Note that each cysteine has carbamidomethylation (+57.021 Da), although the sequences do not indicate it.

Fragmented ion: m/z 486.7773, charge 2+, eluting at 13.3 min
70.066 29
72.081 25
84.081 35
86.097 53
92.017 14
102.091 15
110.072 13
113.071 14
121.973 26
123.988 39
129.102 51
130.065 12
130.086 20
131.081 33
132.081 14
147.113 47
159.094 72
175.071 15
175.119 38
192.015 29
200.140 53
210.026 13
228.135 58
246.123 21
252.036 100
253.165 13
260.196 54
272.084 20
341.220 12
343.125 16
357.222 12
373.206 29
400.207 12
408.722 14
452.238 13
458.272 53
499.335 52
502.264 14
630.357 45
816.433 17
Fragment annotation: P immonium = 70.066, K-NH3 immonium = 84.081, L/I immonium = 86.097, y1-H2O = 129.102, y1-NH3 = 130.086, y1 = 147.113, y3 = 373.206, y8-NH3 2+ = 400.207, y8 2+ = 408.722, b4 = 458.272, y8 = 816.433
Match: RTSIAAPEK
Match confidence: 99%
PTMs: none; Formula: C41H73N13O14; Calculated mass: 971.5400 Da; Error: +0.1 ppm; Explained intensity: 30%; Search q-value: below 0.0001; Observed mass: 971.540 Da; Residues the ladder does not order: T2-I4, P7-E8

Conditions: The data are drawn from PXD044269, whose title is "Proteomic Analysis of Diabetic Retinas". The sample is from Mus musculus. Recorded for this sample: strain: C57BL/6J; material: retina; extract: global proteome (no glycan enrichment). Digestion was done with trypsin. Fragmentation: HCD; instrument: LTQ Orbitrap Velos.